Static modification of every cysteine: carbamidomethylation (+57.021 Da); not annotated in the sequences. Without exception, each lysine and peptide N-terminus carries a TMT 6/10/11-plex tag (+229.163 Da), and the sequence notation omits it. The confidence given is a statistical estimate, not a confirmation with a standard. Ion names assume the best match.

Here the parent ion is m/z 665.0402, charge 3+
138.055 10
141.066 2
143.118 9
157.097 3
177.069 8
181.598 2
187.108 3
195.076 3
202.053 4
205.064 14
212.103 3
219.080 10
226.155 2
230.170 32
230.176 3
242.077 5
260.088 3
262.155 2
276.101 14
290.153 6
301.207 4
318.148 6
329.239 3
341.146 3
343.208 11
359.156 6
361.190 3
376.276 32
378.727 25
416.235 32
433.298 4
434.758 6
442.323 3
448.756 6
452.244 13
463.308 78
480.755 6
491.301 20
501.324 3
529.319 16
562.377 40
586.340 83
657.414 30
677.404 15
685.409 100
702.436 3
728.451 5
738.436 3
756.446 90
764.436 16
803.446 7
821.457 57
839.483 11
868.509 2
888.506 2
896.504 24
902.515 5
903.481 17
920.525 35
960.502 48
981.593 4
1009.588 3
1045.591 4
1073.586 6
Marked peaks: [(685.409, "b5"), (756.446, "b6"), (586.340, "b4"), (463.308, "y2"), (821.457, "y6"), (960.502, "b8"), (562.377, "y3"), (920.525, "y7"), (416.235, "b2"), (230.170, "intact tag"), (376.276, "y1"), (657.414, "a5"), (896.504, "b8-CH4SO"), (903.481, "b7"), (764.436, "y5"), (529.319, "b3"), (677.404, "y4"), (205.064, "int(M(ox)G)"), (276.101, "int(AM(ox)G)"), (839.483, "b7-CH4SO"), (219.080, "int(AM(ox))"), (177.069, "int(M(ox)G-CO)"), (803.446, "y6-H2O"), (359.156, "int(VGSD)"), (318.148, "int(VAM(ox))"), (1073.586, "b9"), (242.077, "int(GSD-H2O)"), (728.451, "a6"), (902.515, "y7-H2O"), (301.207, "b1"), (1045.591, "a9"), (501.324, "a3"), (1009.588, "b9-CH4SO"), (260.088, "int(GSD)"), (738.436, "b6-H2O"), (187.108, "int(VS)"), (157.097, "int(GV)")]
Proposed peptides: {"ADIGVAM(ox)GIVGSDVSK": "99%"}
Modified residues: oxidation on M7 | Molecular formula: C80[13C]8H151N19[15N]2O28S | Theoretical neutral mass: 1992.0967 Da | Matched intensity: 84% | Backbone bonds with an ion: 15 of 15 | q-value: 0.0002

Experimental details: Source species: Rattus norvegicus. Cleavage enzyme: trypsin. Precursors were fragmented using HCD; instrument: Orbitrap Fusion.